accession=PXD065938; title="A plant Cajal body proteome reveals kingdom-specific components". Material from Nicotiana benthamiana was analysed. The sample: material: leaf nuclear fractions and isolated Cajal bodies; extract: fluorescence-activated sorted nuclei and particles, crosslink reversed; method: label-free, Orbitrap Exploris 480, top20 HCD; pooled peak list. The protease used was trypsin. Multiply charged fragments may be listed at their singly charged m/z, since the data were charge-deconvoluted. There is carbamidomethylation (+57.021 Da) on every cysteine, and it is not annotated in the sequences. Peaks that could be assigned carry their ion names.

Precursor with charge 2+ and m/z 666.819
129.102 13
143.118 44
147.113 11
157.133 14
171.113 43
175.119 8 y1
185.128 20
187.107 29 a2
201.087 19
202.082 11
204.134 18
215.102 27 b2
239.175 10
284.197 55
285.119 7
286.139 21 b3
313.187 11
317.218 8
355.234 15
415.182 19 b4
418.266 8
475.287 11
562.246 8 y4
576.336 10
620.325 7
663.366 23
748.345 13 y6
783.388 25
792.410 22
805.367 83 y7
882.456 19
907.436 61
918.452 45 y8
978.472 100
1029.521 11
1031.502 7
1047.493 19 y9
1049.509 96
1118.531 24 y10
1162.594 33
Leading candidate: DVAELGSVEEER, probability 0.99
Theoretical neutral mass: 1331.6205 Da
Share of listed intensity explained: 29%
Cleavages seen: 7 of 11
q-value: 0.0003
Neutral mass: 1331.623 Da